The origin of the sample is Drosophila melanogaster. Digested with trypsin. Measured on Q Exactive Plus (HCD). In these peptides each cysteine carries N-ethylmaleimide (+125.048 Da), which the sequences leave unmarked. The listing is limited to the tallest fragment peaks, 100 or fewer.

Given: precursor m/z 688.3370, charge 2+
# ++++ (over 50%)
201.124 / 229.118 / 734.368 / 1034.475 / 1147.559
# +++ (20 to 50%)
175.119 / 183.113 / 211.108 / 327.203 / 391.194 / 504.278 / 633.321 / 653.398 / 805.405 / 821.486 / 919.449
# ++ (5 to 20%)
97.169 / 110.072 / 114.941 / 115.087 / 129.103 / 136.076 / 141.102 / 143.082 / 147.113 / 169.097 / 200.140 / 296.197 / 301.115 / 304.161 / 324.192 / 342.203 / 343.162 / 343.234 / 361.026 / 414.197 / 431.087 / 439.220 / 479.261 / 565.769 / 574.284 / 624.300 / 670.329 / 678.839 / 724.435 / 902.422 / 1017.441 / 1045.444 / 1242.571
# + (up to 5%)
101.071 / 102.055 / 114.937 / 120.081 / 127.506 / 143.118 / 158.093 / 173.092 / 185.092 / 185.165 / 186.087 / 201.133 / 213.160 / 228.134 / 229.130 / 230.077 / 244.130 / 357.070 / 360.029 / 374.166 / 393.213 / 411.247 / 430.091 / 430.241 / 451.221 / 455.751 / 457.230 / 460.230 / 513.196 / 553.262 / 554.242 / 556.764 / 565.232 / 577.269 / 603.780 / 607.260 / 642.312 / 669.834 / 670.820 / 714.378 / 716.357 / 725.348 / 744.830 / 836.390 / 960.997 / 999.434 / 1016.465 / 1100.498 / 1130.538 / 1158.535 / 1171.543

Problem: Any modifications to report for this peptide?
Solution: Yep: deamidation on Q1.

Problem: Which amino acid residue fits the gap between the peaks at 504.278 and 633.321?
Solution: The residue mass of glutamate (E) is 129.043, which matches the gap of 129.043.

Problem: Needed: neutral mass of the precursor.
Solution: In daltons, 1374.659, from (m/z − 1.00728) × 2.

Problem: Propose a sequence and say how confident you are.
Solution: Q(deam)VIDNATEISER
Match confidence: almost certain
Next best: -

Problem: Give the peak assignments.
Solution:
1034.475 y9
229.118 b2
201.124 a2
734.368 y6
1147.559 y10
919.449 y8
805.405 y7
391.194 y3
633.321 y5
211.108 b2-H2O
504.278 y4
175.119 y1
624.300 b6-H2O
343.162 int IDN
1017.441 y9-NH3
324.192 b3-H2O
304.161 y2
574.284 y10^2
342.203 b3
414.197 int IDNA
439.220 b4-H2O
301.115 int DNA
902.422 y8-NH3
565.769 y10-NH3^2
553.262 b5-H2O
185.165 int VI-CO
1130.538 y10-NH3
102.055 a1
457.230 b4
213.160 int VI
642.312 b6
230.077 int DN
716.357 y6-H2O
1016.465 y9-H2O
460.230 y8^2
554.242 b5-NH3
374.166 y3-NH3
186.087 int NA
725.348 b7-H2O
158.093 y1-NH3
451.221 y8-H2O^2
173.092 int AT

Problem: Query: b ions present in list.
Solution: b2, b3, b4 and b6.

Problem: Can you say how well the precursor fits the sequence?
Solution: A theoretical m/z of 688.3386 puts the error at -2.4 ppm.

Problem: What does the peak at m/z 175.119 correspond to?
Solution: m/z 175.119 is y1: the last residue (R), charge 1+.

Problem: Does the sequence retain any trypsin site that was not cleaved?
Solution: None.